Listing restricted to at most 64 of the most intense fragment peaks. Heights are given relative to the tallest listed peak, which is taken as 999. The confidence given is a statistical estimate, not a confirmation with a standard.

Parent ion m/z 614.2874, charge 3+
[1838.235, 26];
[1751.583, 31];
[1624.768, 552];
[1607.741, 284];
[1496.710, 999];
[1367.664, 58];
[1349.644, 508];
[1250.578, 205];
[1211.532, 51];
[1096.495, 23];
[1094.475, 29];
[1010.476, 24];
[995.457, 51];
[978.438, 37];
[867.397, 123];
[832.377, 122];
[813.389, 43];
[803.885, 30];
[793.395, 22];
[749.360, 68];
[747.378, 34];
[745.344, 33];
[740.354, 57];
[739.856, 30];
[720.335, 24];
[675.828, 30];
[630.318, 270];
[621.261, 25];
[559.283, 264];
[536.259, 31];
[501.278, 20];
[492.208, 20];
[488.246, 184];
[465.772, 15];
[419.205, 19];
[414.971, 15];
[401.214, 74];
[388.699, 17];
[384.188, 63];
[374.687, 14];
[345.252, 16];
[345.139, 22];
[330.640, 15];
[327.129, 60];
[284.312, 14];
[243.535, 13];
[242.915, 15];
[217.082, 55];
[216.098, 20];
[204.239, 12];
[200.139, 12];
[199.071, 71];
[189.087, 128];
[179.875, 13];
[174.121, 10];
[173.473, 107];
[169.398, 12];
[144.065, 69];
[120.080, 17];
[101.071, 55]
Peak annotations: 401.214 is y3+ +PRE, 488.246 is y4+ +S, 559.283 is y5+ +A, 630.318 is y6+ +A, 745.344 is y7+ +D, 832.377 is y8+ +S, 1094.475 is y10+ +FD, 1250.578 is y11+ +R, 1349.644 is y12+ +V, 1496.710 is y13+ +F, 1624.768 is y14+ +Q, 217.082 is b2+ +DT, 345.139 is b3+ +Q, 492.208 is b4+ +F, 747.378 is b6+ +VR, 1096.495 is b9+ +FDS, 1211.532 is b10+ +D, 384.188 is y3-NH3+, 739.856 is y13-H2O++, 1607.741 is y14-NH3+, 803.885 is y14-H2O++, 199.071 is b2-H2O+, 327.129 is b3-H2O+, 189.087 is a2+, 419.205 is internal RFD, 101.071 is imm(Q), 120.080 is imm(F)
Proposed peptide: DTQFVRFDSDAASPRE
Confidence in the match: very strong, 99%
Formula: C78H117N23O29
Calculated monoisotopic mass: 1839.8388 Da
Precursor error: +0.9 ppm
Explained intensity: 80%
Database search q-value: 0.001
Stretches of unproven order: D1-T2, F7-D8, P14-E16

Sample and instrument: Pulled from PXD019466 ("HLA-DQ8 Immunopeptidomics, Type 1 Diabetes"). Source species: Homo sapiens. Prep note: protease digestion skipped. Analysis was carried out on Orbitrap Fusion.